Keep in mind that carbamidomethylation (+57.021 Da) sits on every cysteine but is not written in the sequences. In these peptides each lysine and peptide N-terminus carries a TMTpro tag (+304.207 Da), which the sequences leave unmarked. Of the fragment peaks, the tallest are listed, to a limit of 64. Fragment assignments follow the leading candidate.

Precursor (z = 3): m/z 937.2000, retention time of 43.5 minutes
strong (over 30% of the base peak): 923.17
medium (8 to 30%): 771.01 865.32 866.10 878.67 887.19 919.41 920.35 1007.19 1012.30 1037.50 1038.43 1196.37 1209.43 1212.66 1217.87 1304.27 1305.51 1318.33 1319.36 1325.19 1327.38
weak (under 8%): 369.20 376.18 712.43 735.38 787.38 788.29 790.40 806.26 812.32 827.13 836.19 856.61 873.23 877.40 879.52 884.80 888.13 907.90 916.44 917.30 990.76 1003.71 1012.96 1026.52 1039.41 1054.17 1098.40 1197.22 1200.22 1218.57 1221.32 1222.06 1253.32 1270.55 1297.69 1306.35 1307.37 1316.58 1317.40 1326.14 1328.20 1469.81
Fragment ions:
369.20: y3+
376.18: b1+
712.43: y6+
735.38: y10++
771.01: y11++
787.38: b5+
887.19: b11++
923.17: y8-NH3+
1012.30: y15++
1037.50: y9+
1038.43: y9+ iso1
1212.66: b17-NH3++ or b17-H2O++
1217.87: y19++
1221.32: b17++
1318.33: b19++
1469.81: y10+
Proposed peptides:
  APVSQPR(cit)VEAKPEVQSQPPR, probability 25%
  APVSQ(deam)PRVEAKPEVQSQPPR, probability 10%
Positional isomers that this scan does not fully resolve.
Neutral mass: 2808.578 Da

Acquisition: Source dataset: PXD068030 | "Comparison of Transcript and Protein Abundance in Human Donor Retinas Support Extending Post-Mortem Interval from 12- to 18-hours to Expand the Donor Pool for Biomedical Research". Taxonomy: Homo sapiens. Conditions of this sample: material: retina (macular punch inferior to fovea); mixed in multiplex: post-mortem interval 12 h and 18 h, 7 donors; fraction: high pH fraction 23% acetonitrile. Digestion of the proteins employed trypsin. Spectra were acquired by CID fragmentation; the instrument was Orbitrap Eclipse. MS2 resolution: low (0.5 m/z tolerance).